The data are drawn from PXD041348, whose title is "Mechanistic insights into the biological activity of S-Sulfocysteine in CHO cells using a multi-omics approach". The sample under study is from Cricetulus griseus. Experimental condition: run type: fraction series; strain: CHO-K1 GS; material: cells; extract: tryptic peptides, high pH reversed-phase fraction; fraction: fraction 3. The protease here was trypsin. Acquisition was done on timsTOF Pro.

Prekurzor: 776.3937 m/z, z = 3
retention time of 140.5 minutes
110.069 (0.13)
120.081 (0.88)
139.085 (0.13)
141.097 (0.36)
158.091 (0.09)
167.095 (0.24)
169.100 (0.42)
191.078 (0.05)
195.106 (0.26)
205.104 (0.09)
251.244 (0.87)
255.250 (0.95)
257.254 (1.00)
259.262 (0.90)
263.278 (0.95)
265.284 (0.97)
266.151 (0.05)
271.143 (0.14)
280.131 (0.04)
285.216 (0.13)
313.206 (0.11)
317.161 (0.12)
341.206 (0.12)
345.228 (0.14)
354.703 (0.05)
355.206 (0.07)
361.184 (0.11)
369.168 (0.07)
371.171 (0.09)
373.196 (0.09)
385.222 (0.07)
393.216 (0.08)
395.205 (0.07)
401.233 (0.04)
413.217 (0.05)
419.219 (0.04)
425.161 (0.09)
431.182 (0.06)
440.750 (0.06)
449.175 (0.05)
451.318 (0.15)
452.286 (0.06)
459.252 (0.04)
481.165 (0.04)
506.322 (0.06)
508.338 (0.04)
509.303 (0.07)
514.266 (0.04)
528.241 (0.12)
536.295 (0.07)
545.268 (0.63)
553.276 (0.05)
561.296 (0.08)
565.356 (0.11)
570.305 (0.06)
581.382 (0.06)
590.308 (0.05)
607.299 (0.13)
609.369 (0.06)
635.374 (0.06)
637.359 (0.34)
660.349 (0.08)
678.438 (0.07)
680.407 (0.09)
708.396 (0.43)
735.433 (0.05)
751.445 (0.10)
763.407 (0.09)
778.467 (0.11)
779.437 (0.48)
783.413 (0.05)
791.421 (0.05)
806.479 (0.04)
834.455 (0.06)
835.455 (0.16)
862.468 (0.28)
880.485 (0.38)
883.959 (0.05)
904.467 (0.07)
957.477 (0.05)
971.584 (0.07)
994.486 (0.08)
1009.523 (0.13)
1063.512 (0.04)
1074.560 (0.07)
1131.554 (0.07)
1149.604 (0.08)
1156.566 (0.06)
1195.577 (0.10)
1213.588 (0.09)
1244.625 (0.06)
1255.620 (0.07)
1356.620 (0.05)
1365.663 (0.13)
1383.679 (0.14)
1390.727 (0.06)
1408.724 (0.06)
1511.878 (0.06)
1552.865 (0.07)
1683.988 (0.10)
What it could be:
* (+304.21)-FGQAATM(+15.99)EGIGAIGGTPPAFN (0.99)
Formula: C97[13C]7H160N24[15N]2O32S
Monoisotopic mass: 2326.1588 Da
Matched intensity: 28%
Protein: Non-POU domain-containing octamer-binding protein (Nono, A0A8C2L8F1)
Protein positions: 436-456
Organism: Cricetulus griseus
Precursor neutral mass: 2326.159 Da
Order not shown by the fragments: M7-E8, I10-G11, A12-T16, P17-A19, F20-N21
Marked peaks:
120.08  Imm-F
545.27  y5+
779.44  b5+
708.40  b4+
880.49  b6+
637.36  b3+
862.47  b6-H2O+
1383.68  b11+
1365.66  b11-H2O+
1009.52  b7-H2O+
528.24  y5-NH3+
1195.58  b9-H2O+
751.45  a5+
1213.59  b9+
680.41  a4+
509.30  b2+
1156.57  b8+
452.29  b1+
1390.73  b12-CH4SO+
609.37  a3+
413.22  internal PPAF
266.15  internal PPA
280.13  y2+